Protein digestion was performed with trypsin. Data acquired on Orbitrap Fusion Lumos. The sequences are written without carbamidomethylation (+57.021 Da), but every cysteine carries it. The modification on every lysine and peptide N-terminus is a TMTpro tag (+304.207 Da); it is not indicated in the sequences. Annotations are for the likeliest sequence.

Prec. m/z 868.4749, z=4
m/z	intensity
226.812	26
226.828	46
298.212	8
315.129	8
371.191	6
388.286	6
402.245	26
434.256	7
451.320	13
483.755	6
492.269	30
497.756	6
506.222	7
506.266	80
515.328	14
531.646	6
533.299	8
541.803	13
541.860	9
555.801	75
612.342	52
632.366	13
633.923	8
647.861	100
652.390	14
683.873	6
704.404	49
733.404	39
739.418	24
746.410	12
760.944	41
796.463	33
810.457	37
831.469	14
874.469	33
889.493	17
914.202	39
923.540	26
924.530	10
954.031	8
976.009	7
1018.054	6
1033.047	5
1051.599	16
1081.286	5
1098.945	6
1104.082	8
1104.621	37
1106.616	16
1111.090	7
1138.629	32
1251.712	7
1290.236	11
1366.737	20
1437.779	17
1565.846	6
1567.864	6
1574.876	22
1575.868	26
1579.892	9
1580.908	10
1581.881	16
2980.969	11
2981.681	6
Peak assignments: 402.245 y4; 515.328 y5; 652.390 y6; 739.418 y7; 810.457 y8; 923.540 y9; 1051.599 y10; 1138.629 y11; 1251.712 y12; 1366.737 y13; 683.873 y13^2+; 1437.779 y14; 1565.846 y15; 976.009 y19^2+; 533.299 b3; 632.366 b4; 746.410 b5; 874.469 b6; 506.266 b7^2+; 555.801 b8^2+; 612.342 b9^2+; 647.861 b10^2+; 704.404 b11^2+; 760.944 b12^2+; 796.463 b13^2+; 889.493 b15^2+; 497.756 b7-NH3^2+; 298.212 LAI internal; 315.129 ADQ internal; 371.191 LAAD internal
Sequences that fit:
- GNGVNQHVLAILAADQQADLSQLASHIGGLR (prob. 99%)
Theoretical neutral mass: 3469.8715 Da
Bonds covered: 24 of 30
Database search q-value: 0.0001